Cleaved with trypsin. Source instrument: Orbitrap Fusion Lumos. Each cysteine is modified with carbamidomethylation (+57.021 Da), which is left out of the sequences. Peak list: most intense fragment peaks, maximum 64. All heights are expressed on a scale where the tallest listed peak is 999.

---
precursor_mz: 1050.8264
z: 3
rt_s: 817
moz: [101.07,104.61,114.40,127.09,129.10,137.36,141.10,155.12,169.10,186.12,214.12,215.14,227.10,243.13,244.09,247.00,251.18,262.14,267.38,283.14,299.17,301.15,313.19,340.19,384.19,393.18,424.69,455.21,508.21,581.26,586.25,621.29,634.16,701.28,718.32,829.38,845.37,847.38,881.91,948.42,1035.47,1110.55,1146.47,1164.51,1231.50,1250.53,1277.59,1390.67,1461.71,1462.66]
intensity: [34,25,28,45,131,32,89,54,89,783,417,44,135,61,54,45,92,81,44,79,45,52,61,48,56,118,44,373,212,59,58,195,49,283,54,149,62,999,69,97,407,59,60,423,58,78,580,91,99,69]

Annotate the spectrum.
262.14,y2+ +DK
393.18,y3+ +M
508.21,y4+ +D
621.29,y5+ +L
847.38,y7+ +PE
948.42,y8+ +T
1035.47,y9+ +S
1164.51,y10+ +E
1277.59,y11+ +I
1390.67,y12+ +I
1461.71,y13+ +A
214.12,b2+ +NV
301.15,b3+ +S
1462.66,b14+
845.37,b16++ +VQ
129.10,y1-H2O+
829.38,y7-H2O+
283.14,b3-H2O+
384.19,b4-H2O+
186.12,a2+
215.14,int(IE-CO)
227.10,int(PE)
243.13,int(IE)
244.09,int(EN)
313.19,int(QAI)
340.19,int(PEL)
455.21,int(PELD)
586.25,int(PELDM)
701.28,int(PELDMD)
101.07,Q immonium

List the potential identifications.
NVSTGSAENEEKSEVQAIIESTPELDMDK - 99%

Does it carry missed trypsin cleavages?
Missed sites: 1, after K12.

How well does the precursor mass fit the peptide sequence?
Against the calculated m/z of 1050.8259, the error is +0.5 ppm.

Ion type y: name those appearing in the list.
y2, y3, y4, y5, y7, y8, y9, y10, y11, y12 and y13.

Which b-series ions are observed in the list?
b2, b3, b14 and b16.